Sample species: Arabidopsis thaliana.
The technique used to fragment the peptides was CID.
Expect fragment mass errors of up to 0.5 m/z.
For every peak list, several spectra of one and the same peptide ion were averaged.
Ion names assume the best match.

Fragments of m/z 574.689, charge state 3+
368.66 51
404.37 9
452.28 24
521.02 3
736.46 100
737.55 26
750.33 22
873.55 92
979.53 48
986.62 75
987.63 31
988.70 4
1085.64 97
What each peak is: y3 +VWK[+304.2054] at 736.46, y3^2+ at 368.66, b6 at 873.55, b7 +L at 986.62, b8 +V at 1085.64, y3 isotope at 737.55, b7 isotope at 987.63
Sequence: [+304.2054]-LGNGNILVWK[+304.2054]
Match confidence: 0.90
Modified residues: an iTRAQ 8-plex tag on the N-terminus and an iTRAQ 8-plex tag on K10; Elemental formula: C66[13C]14H132N20[15N]2O19; Share of listed intensity explained: 81%; Protein: Uncharacterized protein At5g02240 (At5g02240, Q94EG6); Position in protein: 146-155